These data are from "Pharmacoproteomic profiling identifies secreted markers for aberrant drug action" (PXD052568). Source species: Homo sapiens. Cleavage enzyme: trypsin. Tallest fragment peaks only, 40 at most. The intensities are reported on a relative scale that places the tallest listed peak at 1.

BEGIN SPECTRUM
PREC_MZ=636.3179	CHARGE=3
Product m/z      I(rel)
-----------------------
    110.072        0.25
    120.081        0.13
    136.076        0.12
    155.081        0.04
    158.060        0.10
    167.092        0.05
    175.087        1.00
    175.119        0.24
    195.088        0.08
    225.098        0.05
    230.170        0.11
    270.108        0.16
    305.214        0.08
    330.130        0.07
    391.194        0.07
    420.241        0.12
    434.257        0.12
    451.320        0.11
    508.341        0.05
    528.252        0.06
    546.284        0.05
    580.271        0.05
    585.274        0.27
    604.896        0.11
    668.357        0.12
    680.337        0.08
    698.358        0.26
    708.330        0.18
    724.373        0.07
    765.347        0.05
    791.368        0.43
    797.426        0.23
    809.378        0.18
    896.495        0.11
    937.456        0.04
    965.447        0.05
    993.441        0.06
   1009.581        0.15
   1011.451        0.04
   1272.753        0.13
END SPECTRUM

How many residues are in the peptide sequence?
Residue count: 14.

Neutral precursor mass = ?
The value is 1905.932 Da, the product of (m/z − 1.00728) and 3.

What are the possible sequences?
(+304.21)-DC(+57.02)GATW(+15.99)VVLGHSER, probability 90%

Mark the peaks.
y1+ 175.119; y3+ 391.194; y4+ 528.252; y5+ 585.274; y6+ 698.358; y7+ 797.426; y8+ 896.495; b1+ 420.241; b2+ 580.271; b4+ 708.330; b5+ 809.378; b6+ 1011.451; b5-H2O+ 791.368; b6-H2O+ 993.441; a4+ 680.337; internal-GH-CO 167.092; internal-GH 195.088; internal-HS 225.098; imm. H 110.072; tag ion 305.214